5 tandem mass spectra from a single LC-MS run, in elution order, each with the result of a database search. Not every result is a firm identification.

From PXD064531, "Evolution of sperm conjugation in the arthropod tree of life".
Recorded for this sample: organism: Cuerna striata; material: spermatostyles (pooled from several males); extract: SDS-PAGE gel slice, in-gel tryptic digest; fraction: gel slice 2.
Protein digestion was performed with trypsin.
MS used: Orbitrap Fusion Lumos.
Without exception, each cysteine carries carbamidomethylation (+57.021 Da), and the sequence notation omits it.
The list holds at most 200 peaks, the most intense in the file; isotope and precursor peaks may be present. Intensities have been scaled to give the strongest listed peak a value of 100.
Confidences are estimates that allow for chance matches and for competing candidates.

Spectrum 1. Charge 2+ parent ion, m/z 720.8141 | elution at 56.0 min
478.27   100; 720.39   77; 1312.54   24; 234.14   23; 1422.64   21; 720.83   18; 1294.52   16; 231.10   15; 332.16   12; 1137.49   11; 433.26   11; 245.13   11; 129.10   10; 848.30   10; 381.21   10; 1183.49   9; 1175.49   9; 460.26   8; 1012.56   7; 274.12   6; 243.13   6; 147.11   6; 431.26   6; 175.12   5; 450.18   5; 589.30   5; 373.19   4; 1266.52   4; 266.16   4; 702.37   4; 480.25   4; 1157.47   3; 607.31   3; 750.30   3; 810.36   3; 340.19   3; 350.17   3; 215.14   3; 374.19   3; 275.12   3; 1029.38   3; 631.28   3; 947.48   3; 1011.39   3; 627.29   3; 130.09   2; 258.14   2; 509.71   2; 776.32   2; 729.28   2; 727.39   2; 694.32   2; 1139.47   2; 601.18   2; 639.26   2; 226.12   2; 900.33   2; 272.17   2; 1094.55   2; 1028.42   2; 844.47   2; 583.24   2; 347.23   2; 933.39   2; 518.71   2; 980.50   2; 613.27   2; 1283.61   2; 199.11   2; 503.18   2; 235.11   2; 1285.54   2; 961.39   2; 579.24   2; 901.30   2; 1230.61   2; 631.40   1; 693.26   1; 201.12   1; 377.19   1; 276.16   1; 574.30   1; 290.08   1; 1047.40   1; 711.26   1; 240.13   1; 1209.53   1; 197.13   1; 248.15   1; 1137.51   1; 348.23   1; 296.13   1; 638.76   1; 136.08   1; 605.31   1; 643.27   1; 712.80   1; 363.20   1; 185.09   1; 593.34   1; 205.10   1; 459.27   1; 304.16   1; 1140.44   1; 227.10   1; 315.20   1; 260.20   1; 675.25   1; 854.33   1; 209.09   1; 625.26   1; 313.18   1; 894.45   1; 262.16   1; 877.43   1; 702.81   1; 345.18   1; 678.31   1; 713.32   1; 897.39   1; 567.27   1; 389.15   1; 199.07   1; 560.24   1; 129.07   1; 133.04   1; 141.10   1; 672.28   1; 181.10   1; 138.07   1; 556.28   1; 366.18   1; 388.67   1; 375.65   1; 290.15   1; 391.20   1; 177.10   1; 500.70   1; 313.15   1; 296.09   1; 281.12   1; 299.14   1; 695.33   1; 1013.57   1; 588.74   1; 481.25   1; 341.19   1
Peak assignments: 147.11 y1+, 276.16 y2+, 480.25 y4+, 593.34 y5+, 894.45 y7+, 1175.49 y9+, 266.16 b2+, 848.30 b6+, 961.39 b7+, 509.71 b8++, 583.24 b9++, 1294.52 b10+, 129.10 y1-H2O+, 130.09 y1-NH3+, 258.14 y2-H2O+, 1157.47 y9-H2O+, 579.24 y9-H2O++, 1285.54 y10-H2O+, 643.27 y10-H2O++, 248.15 b2-H2O+, 500.70 b8-H2O++, 638.76 b10-H2O++, 639.26 b10-NH3++, 1266.52 a10+, 481.25 y4+ M+1
Best candidate: HKENWDIGFEK, carrying a calcium ion in place of two protons (+37.947 Da) at an undetermined site
Reliability: 0.90

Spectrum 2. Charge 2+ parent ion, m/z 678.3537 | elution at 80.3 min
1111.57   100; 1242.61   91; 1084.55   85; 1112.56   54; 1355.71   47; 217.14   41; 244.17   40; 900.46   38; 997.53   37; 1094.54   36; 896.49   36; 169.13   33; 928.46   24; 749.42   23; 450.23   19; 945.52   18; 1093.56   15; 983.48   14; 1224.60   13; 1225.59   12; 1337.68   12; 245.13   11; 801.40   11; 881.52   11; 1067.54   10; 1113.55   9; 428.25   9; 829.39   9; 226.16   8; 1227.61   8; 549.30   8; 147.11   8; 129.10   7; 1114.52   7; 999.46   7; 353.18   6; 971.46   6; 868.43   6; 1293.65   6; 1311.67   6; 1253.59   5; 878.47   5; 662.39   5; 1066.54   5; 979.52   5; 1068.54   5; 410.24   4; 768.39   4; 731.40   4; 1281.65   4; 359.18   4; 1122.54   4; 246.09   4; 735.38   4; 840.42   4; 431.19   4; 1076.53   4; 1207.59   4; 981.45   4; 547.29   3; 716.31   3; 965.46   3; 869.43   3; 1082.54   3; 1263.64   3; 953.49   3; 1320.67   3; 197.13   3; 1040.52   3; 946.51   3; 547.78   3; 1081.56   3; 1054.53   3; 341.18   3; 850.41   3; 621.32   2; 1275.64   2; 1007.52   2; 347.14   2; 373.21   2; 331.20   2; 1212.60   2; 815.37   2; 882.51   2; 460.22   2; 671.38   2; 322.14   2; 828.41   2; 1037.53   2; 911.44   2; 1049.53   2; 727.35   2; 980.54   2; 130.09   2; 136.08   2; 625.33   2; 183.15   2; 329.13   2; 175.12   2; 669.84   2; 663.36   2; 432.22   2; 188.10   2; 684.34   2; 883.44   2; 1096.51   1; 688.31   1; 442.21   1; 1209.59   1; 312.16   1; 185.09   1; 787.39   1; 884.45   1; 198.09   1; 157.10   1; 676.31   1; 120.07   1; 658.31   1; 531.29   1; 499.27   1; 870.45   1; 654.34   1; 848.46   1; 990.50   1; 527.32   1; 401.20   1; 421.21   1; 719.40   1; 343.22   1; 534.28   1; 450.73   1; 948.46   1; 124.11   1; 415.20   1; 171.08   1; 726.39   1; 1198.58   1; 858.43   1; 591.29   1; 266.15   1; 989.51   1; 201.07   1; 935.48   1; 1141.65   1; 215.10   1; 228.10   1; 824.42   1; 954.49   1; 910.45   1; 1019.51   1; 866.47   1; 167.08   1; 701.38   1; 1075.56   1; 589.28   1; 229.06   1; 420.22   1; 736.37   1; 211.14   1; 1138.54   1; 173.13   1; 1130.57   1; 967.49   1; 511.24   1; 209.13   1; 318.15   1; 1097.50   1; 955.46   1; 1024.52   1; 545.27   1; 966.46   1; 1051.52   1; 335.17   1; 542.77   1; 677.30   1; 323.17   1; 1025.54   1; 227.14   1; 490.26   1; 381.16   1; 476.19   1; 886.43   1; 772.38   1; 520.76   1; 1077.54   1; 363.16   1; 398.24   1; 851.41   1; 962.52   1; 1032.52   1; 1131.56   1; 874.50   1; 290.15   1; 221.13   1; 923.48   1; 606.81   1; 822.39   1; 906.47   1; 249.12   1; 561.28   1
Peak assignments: nothing assigned
Best candidate: no confident match

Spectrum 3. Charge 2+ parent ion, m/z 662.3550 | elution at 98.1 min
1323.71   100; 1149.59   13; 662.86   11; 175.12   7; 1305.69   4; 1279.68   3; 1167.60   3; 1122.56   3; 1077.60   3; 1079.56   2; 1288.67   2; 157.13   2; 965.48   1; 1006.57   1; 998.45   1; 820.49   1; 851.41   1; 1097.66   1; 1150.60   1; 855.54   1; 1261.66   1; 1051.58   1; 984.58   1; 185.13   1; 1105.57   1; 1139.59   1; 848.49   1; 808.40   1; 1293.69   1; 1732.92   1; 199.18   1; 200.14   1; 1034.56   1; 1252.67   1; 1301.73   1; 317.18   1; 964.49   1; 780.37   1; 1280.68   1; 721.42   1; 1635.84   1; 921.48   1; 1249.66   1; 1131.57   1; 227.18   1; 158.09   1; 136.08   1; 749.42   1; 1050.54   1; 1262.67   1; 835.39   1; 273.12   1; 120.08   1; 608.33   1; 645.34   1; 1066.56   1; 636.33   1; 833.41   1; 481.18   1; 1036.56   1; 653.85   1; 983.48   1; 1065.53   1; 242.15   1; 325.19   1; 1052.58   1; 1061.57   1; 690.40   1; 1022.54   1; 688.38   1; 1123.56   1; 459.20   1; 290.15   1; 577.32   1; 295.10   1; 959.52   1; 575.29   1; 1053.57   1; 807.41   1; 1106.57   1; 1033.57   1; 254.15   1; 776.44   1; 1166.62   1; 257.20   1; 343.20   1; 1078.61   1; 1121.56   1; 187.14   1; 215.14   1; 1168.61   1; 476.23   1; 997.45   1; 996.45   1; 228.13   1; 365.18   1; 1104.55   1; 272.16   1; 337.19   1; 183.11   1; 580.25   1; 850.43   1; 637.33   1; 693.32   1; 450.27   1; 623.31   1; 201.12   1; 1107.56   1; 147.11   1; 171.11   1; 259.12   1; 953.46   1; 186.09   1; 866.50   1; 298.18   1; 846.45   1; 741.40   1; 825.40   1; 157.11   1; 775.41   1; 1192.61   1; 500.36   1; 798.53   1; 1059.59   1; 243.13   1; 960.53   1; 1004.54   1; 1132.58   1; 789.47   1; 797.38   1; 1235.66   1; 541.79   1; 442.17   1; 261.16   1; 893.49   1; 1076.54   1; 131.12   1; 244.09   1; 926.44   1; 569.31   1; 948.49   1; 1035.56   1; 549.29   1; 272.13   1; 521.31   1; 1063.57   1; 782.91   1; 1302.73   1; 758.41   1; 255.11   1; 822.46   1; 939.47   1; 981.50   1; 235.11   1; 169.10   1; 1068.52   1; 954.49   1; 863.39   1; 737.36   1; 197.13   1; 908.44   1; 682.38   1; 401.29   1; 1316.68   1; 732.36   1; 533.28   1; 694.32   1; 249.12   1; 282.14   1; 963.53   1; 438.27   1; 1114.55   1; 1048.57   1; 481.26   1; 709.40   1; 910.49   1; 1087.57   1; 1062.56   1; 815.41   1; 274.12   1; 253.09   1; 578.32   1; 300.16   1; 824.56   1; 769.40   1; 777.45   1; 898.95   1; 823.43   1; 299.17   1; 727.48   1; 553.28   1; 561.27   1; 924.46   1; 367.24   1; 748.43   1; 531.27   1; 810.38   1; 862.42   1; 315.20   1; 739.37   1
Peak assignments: nothing assigned
Best candidate: unassigned

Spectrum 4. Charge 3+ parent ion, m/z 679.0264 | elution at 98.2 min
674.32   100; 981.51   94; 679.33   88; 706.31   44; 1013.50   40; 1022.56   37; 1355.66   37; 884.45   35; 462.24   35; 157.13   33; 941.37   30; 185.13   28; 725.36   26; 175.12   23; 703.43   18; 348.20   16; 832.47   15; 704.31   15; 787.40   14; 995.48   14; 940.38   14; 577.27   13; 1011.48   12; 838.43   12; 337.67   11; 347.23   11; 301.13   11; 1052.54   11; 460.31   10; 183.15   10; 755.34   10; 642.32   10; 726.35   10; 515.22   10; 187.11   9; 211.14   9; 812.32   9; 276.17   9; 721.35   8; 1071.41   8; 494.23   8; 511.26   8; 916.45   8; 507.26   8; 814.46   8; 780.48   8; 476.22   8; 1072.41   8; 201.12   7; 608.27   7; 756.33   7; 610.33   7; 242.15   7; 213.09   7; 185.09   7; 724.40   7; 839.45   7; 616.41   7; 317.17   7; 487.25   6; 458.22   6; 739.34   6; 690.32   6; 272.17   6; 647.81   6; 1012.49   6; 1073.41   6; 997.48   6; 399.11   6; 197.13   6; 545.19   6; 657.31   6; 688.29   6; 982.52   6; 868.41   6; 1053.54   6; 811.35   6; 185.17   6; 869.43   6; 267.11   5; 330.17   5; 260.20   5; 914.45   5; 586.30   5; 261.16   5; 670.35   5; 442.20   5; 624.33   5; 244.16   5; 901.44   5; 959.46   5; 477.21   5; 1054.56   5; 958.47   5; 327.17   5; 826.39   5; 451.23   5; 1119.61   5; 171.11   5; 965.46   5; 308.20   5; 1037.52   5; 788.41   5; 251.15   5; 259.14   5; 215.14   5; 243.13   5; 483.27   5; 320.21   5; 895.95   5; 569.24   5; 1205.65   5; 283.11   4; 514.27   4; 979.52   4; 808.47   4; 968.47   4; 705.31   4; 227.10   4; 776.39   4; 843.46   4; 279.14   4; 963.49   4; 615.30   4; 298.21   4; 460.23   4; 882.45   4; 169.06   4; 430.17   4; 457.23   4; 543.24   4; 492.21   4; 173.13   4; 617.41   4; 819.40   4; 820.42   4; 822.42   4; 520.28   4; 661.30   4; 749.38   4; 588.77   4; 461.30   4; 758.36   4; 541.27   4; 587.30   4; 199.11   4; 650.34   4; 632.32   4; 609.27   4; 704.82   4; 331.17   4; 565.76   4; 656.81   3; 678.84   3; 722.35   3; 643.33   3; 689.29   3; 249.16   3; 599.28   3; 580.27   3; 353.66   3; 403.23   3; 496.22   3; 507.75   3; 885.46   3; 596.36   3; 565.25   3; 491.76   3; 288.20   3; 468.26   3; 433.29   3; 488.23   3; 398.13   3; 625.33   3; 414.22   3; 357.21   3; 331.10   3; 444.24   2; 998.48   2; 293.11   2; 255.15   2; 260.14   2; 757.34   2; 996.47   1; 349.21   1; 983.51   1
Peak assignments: nothing assigned
Best candidate: unassigned

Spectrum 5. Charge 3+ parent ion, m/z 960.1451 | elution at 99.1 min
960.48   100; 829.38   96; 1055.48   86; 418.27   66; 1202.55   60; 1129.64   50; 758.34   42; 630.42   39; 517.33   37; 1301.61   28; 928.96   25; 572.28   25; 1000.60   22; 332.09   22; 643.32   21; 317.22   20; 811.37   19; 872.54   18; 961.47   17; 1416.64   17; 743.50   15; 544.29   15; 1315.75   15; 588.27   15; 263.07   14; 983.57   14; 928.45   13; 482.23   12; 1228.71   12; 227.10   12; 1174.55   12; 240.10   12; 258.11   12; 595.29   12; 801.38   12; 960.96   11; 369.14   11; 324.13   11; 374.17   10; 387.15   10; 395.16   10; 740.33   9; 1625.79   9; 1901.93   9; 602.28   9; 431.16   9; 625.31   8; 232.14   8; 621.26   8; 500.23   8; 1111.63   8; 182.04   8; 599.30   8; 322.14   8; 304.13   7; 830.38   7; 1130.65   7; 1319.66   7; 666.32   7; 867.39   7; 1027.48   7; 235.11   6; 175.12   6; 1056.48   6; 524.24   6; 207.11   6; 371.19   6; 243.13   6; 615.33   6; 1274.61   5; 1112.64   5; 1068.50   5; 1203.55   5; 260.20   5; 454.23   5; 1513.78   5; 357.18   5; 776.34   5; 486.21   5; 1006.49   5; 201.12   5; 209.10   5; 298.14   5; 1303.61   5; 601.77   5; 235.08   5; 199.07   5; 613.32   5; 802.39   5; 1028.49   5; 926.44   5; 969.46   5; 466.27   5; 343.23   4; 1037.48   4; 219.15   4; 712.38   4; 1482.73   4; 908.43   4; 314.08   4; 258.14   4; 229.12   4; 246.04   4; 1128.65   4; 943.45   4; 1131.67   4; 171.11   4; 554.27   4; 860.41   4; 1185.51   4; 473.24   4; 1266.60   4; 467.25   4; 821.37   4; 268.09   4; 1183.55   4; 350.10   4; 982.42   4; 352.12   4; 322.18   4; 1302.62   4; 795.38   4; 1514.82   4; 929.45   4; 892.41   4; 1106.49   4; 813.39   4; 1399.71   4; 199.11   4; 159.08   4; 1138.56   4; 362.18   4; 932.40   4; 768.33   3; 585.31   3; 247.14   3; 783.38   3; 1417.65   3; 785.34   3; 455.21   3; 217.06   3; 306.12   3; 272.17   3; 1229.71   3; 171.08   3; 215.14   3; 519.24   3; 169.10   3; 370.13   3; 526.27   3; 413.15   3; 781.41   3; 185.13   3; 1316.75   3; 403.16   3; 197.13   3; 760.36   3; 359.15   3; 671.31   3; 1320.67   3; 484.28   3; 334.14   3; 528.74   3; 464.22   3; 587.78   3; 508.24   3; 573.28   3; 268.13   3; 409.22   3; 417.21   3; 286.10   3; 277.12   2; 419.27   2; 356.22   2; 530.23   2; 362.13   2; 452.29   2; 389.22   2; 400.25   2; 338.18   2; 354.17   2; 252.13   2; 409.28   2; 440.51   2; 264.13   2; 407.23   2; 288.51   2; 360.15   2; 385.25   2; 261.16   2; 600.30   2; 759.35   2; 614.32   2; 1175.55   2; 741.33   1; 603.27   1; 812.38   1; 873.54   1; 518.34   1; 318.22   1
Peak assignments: 260.20 y2+, 317.22 y3+, 418.27 y4+, 517.33 y5+, 630.42 y6+, 743.50 y7+, 872.54 y8+, 1000.60 y9+, 1129.64 y10+, 1228.71 y11+, 1315.75 y12+, 235.11 b2+, 572.28 b5+, 643.32 b6+, 758.34 b7+, 829.38 b8+, 926.44 b9+, 1055.48 b10+, 1202.55 b11+, 601.77 b11++, 1301.61 b12+, 1416.64 b13+, 400.25 y4-H2O+, 201.12 y4-NH3++, 983.57 y9-NH3+, 1111.63 y10-H2O+, 554.27 b5-H2O+, 625.31 b6-H2O+, 740.33 b7-H2O+, 811.37 b8-H2O+, 908.43 b9-H2O+, 1037.48 b10-H2O+, 519.24 b10-H2O++, 207.11 a2+, 544.29 a5+, 615.33 a6+, 801.38 a8+, 1027.48 a10+, 1174.55 a11+, 159.08 internal-TG, 169.10 internal-AP, 171.11 internal-GI, 185.13 internal-AI, 199.11 internal-PE-CO, 215.14 internal-EI-CO, 217.06 internal-M[+15.9949]S-H2O, 219.15 internal-FV-CO, 227.10 internal-PE, 229.12 internal-VE, 235.08 internal-M[+15.9949]S, 240.10 internal-EQ-H2O, 243.13 internal-EI, 247.14 internal-FV, 258.11 internal-EQ, 258.14 internal-VTG, 263.07 internal-DM[+15.9949], 277.12 internal-EF, 298.14 internal-APE, 334.14 internal-M[+15.9949]SV, 338.18 internal-AIH[+15.9949], 356.22 internal-EIL, 357.18 internal-VEQ, 369.14 internal-EQE-H2O, 371.19 internal-QEI, 374.17 internal-PEF, 387.15 internal-EQE, 409.22 internal-AAIH[+15.9949], 484.28 internal-QEIL, 500.23 internal-EQEI, 588.27 internal-PEFVD, 318.22 y3+ M+1, 419.27 y4+ M+1, 518.34 y5+ M+1, 741.33 b7-H2O+ M+1, 759.35 b7+ M+1, 802.39 a8+ M+1, 812.38 b8-H2O+ M+1, 830.38 b8+ M+1, 873.54 y8+ M+1, 1056.48 b10+ M+1, 1130.65 y10+ M+1, 1175.55 a11+ M+1, 1203.55 b11+ M+1, 1229.71 y11+ M+1, 1302.62 b12+ M+1, 1316.75 y12+ M+1, 1417.65 b13+ M+1
Best candidate: YAAIH[+15.9949]ADAPEFVDM[+15.9949]SVEQEILVTGIK
Reliability: 0.40